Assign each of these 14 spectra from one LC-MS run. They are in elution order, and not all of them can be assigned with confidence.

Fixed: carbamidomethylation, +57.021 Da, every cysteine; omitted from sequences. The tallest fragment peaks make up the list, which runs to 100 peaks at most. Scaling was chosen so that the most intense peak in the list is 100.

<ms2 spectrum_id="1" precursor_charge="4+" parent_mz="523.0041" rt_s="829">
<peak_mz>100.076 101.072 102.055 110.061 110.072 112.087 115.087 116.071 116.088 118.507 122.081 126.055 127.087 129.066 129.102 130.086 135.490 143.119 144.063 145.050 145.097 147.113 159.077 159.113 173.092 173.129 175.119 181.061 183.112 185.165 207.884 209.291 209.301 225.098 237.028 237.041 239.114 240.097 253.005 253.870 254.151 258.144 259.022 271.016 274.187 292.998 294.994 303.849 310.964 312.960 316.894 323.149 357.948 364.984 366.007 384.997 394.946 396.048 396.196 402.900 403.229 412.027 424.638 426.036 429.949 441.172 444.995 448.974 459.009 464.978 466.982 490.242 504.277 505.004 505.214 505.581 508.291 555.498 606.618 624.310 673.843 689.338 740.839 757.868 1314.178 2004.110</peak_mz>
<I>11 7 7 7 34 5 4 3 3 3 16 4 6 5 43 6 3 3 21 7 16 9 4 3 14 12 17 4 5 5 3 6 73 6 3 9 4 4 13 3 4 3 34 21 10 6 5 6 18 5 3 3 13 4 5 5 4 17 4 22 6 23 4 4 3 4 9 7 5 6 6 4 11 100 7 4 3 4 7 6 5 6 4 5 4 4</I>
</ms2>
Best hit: ATVSSEHSQSTNNNKTEVR
Certainty: 0.90
Modified residues: none | Explained intensity: 18% | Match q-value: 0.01
Ion assignments: imm(Q) at 101.072, imm(E) at 102.055, imm(H) at 110.072, imm(R-NH3) at 112.087, a(2) at 145.097, b(2) at 173.092, y(1) at 175.119, b(3)-H2O at 254.151, y(2) at 274.187, y(3) at 403.229, y(4) at 504.277, y(13)^3 at 505.581, y(16)^3 at 606.618, y(12)^2 at 689.338, y(13)^2 at 757.868

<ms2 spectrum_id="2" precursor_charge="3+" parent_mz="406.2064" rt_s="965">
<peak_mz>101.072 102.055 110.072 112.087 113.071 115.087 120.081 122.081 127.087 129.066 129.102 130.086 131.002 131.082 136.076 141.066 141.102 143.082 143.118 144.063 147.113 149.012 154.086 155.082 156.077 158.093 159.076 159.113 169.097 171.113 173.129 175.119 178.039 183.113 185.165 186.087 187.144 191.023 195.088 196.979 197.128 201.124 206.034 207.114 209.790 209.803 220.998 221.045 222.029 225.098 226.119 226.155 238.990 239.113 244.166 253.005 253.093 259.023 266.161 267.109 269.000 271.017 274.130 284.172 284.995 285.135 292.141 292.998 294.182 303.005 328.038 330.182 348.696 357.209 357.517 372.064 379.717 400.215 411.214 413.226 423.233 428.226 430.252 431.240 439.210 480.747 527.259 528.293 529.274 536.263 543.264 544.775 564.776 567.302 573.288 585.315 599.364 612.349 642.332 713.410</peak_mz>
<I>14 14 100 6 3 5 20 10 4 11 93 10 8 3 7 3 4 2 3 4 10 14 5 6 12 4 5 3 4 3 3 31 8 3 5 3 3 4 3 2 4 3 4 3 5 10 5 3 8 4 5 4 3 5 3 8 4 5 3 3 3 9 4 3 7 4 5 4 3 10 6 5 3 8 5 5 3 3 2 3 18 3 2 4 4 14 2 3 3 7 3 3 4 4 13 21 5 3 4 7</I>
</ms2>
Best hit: AGQDSVVNRDR
Certainty: 0.99
Modified residues: none | Explained intensity: 18% | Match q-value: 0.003
Ion assignments: a(2) at 101.072, imm(R-NH3) at 112.087, b(2) at 129.066, y(1)-NH3 at 158.093, y(1) at 175.119, b(3)-H2O at 239.113, y(5)^2 at 330.182, y(6)^2 at 379.717, y(7)^2 at 423.233, y(8)^2 at 480.747, y(9)-NH3^2 at 536.263, y(4)-NH3 at 543.264, y(9)^2 at 544.775, y(10)-NH3^2 at 564.776, y(10)^2 at 573.288, y(5)-NH3 at 642.332

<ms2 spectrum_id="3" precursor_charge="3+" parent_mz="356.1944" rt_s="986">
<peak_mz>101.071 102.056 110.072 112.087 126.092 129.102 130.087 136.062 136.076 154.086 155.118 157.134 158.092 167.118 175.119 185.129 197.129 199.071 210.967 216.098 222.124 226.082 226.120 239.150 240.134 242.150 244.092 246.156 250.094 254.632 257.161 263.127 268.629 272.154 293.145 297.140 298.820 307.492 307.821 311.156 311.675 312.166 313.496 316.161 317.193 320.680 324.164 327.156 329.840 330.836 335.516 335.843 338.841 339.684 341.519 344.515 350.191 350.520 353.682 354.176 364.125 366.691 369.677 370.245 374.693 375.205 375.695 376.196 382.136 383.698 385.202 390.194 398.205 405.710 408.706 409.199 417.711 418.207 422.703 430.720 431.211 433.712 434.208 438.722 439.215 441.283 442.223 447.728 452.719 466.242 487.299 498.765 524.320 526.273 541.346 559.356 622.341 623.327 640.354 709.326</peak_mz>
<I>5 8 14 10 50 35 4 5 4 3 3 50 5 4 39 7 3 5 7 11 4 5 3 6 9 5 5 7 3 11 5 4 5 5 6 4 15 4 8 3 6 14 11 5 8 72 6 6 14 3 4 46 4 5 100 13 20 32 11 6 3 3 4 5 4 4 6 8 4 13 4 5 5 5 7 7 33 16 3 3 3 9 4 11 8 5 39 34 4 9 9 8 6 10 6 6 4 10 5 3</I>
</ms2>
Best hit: no peptide assigned

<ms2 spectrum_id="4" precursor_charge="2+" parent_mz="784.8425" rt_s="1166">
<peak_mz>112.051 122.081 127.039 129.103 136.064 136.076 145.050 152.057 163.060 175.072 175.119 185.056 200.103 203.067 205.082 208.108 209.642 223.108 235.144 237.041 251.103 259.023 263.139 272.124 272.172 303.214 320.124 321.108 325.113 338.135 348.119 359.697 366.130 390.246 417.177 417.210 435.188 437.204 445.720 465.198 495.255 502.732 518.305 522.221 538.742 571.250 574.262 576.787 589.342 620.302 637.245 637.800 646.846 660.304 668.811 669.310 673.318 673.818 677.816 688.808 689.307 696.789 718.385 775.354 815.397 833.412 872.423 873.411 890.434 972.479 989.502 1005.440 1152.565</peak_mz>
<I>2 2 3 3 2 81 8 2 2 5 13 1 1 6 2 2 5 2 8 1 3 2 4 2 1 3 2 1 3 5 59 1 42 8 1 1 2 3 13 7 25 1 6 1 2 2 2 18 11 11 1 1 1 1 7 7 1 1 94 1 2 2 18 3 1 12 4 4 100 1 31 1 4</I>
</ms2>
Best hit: no peptide assigned

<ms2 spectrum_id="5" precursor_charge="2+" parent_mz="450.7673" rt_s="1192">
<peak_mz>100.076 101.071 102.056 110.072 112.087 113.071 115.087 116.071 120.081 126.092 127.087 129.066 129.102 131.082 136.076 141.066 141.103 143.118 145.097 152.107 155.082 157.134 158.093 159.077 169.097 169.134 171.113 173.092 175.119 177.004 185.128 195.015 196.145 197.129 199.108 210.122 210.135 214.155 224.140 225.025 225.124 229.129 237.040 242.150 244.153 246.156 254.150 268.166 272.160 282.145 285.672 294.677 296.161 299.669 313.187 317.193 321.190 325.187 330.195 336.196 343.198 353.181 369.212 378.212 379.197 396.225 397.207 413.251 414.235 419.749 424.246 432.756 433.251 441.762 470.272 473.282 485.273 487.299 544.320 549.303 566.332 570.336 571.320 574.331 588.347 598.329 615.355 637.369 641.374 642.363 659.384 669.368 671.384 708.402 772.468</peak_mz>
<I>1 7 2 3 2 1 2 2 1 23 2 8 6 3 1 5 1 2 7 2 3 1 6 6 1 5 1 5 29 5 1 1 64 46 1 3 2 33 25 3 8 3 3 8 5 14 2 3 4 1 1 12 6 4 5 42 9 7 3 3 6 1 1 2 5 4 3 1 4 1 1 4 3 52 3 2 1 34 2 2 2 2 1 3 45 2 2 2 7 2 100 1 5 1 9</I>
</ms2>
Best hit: GALATALAGR
Certainty: 0.85
Modified residues: none | Explained intensity: 56%
Ion assignments: a(2) at 101.071, imm(R-NH3) at 112.087, b(2) at 129.066, AT-CO internal at 145.097, AT-H2O internal at 155.082, AL-CO internal at 157.134, y(1)-NH3 at 158.093, AT internal at 173.092, y(1) at 175.119, AL internal at 185.128, a(3) at 214.155, b(3)-H2O at 224.140, b(3) at 242.150, y(5)^2 at 244.153, y(6)-H2O^2 at 285.672, y(6)^2 at 294.677, b(4) at 313.187, y(7)-H2O^2 at 321.190, y(7)^2 at 330.195, b(5)-H2O at 396.225, y(9)-H2O^2 at 413.251, b(5) at 414.235, prec-H2O^2 at 441.762, y(5)-NH3 at 470.272, b(6) at 485.273, y(5) at 487.299, y(6)-H2O at 570.336, y(6)-NH3 at 571.320, y(6) at 588.347, y(7)-H2O at 641.374, y(7)-NH3 at 642.363, y(7) at 659.384, b(9)-H2O at 708.402, y(8) at 772.468

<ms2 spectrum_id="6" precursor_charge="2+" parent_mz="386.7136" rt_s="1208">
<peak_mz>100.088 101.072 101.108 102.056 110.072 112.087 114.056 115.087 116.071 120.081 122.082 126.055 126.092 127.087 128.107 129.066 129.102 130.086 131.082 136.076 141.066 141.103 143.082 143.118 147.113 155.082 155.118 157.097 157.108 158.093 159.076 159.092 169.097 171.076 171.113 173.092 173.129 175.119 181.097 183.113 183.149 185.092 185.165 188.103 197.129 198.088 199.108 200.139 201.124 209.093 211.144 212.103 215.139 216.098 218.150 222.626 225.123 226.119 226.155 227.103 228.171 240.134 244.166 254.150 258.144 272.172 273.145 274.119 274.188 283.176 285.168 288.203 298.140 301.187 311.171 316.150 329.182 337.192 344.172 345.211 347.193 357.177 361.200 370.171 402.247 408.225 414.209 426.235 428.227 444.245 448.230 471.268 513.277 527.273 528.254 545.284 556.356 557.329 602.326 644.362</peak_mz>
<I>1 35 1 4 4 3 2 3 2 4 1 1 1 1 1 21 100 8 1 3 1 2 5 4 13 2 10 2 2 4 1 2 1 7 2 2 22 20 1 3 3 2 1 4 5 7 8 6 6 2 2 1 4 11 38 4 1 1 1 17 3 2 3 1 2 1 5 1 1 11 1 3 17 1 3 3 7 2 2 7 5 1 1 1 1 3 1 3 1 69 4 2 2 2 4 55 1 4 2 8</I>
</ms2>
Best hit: GASIPEAK
Certainty: 0.95
Modified residues: none | Explained intensity: 56% | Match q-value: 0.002
Ion assignments: a(2) at 101.072, imm(K) at 101.108, imm(E) at 102.056, b(2) at 129.066, y(1)-H2O at 129.102, y(1)-NH3 at 130.086, y(1) at 147.113, a(3) at 188.103, b(3)-H2O at 198.088, y(2)-H2O at 200.139, y(2)-NH3 at 201.124, b(3) at 216.098, y(2) at 218.150, y(4)^2 at 222.626, PEA internal at 298.140, a(4) at 301.187, b(4)-H2O at 311.171, b(4) at 329.182, y(3) at 347.193, b(5)-H2O at 408.225, b(5) at 426.235, y(4) at 444.245, y(5) at 557.329, y(6) at 644.362

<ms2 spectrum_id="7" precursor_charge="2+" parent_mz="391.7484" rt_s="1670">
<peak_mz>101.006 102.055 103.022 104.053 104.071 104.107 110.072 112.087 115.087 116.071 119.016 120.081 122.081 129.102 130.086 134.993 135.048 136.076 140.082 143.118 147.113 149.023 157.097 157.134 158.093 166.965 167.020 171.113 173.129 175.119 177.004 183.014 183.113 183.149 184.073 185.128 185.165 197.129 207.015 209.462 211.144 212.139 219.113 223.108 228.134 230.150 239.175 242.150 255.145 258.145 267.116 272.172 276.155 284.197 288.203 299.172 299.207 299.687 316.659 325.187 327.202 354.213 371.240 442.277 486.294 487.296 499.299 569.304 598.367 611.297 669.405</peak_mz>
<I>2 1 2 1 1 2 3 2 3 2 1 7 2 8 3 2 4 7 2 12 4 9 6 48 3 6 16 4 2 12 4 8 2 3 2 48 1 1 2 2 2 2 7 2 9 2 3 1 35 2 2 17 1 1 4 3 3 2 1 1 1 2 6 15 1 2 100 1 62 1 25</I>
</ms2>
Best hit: LAVGAVPR
Certainty: 0.98
Modified residues: none | Explained intensity: 74% | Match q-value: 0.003
Ion assignments: imm(R-NH3) at 112.087, VG-CO internal at 129.102, AV-CO internal at 143.118, VG internal at 157.097, a(2) at 157.134, y(1)-NH3 at 158.093, AV internal at 171.113, y(1) at 175.119, b(2) at 185.128, VP internal at 197.129, AVG internal at 228.134, y(2)-NH3 at 255.145, y(2) at 272.172, b(3) at 284.197, AVGA internal at 299.172, y(6)^2 at 299.687, GAVP internal at 325.187, VGAV internal at 327.202, y(3)-NH3 at 354.213, y(3) at 371.240, y(4) at 442.277, y(5) at 499.299, y(6) at 598.367, y(7) at 669.405

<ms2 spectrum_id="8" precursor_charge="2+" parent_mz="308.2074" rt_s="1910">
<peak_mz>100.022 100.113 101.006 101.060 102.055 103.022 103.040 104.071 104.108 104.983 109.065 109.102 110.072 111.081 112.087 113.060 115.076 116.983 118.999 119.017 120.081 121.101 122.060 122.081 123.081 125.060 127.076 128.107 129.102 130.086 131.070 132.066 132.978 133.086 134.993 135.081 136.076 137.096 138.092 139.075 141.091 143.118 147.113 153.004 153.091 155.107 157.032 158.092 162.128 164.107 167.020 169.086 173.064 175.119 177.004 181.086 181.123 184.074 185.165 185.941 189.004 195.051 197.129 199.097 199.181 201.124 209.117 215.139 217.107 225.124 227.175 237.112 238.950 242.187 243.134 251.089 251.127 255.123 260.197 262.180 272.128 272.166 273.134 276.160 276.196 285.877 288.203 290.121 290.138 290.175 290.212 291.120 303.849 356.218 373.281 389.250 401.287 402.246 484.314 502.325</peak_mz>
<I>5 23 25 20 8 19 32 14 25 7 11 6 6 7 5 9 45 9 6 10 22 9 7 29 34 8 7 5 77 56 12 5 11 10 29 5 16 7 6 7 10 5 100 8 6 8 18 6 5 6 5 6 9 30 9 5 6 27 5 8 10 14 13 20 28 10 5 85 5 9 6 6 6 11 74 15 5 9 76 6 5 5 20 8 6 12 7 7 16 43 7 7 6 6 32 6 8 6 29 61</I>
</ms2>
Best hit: no confident match

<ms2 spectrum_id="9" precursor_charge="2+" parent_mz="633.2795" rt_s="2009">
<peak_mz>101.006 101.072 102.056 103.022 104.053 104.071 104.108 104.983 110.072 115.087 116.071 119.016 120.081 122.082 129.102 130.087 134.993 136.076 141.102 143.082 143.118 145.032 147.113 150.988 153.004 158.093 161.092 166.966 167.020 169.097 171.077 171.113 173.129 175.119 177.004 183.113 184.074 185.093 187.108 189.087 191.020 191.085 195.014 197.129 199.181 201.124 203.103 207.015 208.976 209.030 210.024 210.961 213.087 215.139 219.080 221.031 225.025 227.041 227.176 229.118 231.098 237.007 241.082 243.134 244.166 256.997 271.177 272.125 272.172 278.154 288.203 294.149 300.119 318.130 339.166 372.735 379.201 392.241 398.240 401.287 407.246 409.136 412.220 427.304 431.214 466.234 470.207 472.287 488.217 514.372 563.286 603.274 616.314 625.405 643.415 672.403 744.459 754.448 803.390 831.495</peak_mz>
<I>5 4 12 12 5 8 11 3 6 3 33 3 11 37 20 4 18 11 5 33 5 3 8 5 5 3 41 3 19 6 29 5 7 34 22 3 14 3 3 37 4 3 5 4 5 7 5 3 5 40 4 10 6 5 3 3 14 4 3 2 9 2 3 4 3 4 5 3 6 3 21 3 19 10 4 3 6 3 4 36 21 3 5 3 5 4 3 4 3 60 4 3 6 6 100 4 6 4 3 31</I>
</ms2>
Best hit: unidentified

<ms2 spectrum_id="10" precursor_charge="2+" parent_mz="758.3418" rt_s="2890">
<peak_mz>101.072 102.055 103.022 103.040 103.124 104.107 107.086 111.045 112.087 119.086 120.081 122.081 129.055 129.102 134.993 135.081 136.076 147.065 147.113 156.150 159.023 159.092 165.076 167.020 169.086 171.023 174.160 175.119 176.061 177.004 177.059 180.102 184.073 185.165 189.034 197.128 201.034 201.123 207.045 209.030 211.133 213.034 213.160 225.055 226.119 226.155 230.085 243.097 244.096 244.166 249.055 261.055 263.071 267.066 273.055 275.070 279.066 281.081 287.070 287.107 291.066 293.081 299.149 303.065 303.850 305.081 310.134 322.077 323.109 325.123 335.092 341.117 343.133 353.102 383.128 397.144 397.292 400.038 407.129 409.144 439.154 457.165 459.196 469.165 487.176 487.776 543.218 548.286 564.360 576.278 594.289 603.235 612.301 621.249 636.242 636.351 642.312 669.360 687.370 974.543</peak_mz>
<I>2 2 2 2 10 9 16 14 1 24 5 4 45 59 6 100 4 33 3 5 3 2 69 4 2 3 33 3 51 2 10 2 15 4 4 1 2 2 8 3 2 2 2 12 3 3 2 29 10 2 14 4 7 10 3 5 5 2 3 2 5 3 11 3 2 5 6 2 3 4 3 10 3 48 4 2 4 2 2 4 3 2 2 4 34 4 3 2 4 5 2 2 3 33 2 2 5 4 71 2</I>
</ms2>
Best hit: unassigned

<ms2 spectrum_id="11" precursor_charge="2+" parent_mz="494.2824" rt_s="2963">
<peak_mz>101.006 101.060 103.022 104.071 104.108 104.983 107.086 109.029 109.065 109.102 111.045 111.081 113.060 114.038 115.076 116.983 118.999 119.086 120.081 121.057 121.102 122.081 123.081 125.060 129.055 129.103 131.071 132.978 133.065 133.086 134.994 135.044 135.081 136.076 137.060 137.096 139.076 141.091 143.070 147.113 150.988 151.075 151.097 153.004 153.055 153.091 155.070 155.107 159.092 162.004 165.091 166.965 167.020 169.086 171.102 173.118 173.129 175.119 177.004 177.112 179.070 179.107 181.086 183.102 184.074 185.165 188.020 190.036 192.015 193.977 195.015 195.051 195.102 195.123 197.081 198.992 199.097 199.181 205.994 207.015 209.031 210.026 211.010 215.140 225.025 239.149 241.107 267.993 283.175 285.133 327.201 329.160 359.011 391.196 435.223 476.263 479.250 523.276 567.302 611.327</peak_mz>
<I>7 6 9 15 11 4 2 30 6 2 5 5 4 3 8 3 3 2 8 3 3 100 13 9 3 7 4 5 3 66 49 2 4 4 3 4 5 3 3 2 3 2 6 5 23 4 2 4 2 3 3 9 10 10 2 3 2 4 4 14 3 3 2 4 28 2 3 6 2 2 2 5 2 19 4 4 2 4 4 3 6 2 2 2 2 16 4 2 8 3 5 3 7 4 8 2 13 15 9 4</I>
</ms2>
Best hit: unidentified

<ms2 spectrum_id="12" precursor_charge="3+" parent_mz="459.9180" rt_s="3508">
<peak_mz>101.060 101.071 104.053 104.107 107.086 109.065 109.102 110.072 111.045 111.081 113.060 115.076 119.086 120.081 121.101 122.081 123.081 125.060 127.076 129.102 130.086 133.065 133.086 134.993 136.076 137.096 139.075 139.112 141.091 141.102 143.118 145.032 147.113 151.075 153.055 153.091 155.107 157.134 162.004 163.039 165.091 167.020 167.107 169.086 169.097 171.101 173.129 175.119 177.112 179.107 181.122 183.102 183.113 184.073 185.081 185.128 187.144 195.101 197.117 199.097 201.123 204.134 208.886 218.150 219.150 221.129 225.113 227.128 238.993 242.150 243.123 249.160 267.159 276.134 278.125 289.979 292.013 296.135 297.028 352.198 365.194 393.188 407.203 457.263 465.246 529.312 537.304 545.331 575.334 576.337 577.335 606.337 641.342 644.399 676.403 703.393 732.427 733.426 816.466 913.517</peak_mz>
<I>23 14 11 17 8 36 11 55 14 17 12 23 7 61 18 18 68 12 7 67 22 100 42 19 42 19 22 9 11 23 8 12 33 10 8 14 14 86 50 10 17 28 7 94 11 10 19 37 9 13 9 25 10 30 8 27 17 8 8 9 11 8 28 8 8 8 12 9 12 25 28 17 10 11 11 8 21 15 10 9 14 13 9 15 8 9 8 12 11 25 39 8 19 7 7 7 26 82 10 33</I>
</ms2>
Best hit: unknown

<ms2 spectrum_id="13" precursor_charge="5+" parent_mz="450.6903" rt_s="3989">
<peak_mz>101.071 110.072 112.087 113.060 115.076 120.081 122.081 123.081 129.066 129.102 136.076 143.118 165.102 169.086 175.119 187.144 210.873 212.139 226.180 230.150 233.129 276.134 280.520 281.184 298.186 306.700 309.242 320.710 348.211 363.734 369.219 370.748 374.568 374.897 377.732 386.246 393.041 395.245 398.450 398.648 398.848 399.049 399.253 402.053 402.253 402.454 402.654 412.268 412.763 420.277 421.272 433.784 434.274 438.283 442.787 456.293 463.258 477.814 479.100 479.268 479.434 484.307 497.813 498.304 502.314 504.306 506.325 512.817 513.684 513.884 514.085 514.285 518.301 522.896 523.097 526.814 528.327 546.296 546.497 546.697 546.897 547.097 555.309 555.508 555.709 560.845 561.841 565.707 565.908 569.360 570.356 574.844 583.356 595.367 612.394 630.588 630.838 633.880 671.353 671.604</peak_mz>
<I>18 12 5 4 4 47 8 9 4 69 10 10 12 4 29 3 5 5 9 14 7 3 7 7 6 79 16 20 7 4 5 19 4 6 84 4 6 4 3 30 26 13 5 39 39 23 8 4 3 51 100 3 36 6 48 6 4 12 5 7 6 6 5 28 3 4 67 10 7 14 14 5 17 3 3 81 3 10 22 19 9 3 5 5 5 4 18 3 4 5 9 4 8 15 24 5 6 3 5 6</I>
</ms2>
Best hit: no confident match

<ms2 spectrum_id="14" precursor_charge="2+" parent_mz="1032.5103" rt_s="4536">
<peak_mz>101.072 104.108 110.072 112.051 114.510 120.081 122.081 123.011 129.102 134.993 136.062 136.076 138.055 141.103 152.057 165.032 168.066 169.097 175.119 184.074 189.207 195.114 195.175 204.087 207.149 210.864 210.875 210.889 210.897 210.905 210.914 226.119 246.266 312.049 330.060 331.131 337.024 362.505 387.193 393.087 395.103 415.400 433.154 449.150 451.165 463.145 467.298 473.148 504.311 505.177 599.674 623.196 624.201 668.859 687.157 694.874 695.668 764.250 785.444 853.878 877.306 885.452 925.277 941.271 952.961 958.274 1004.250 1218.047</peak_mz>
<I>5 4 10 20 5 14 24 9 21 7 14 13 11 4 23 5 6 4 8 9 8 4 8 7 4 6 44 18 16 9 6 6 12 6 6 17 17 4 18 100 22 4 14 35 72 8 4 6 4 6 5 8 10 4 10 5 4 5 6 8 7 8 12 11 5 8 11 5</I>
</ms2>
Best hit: not identified

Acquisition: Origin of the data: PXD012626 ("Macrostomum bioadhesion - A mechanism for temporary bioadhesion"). The biological source of the sample is Macrostomum lignano. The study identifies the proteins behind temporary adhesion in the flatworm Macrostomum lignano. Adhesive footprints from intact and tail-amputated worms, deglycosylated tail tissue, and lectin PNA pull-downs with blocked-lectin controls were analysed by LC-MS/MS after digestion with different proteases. Sample details: strain: DV1. Enzyme: trypsin. Which instrument and fragmentation? Q Exactive and HCD.